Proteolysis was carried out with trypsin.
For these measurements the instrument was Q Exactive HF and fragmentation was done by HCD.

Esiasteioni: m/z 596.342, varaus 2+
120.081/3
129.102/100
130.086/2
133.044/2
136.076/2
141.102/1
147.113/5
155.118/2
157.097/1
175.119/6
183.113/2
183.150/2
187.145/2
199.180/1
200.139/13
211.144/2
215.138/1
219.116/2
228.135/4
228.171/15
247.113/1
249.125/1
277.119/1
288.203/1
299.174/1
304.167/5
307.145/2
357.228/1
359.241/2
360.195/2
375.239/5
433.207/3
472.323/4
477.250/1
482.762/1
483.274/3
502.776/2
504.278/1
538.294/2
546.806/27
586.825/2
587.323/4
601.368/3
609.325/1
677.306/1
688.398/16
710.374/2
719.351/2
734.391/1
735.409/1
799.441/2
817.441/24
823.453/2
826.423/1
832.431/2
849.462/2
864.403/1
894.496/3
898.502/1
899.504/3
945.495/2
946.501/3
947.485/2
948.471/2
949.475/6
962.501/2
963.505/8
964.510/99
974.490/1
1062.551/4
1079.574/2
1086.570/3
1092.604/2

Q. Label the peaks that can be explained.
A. 964.510 [y(8)], 546.806 [y(9)^2], 817.441 [y(7)], 688.398 [y(6)], 228.171 [b(2)], 175.119 [y(1)], 375.239 [b(3)], 472.323 [y(4)], 946.501 [y(8)-H2O], 120.081 [imm F], 601.368 [y(5)], 538.294 [y(9)-NH3^2], 947.485 [y(8)-NH3], 359.241 [y(3)], 1092.604 [y(9)], 211.144 [b(2)-NH3], 482.762 [y(8)^2], 277.119 [internal FE], 249.125 [internal FE-CO], 288.203 [y(2)], 357.228 [b(3)-H2O], 504.278 [b(4)]

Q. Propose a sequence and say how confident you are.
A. VKFESELAIR
Match confidence: secure
Close rivals: nothing close
Probable co-eluting peptide: LGQALTEVYAK (2+, m/z 596.83): 147.113 [y(1)], 299.174 [b(3)], 609.325 [y(5)], 710.374 [y(6)], 823.453 [y(7)], 894.496 [y(8)], 1079.574 [y(10)]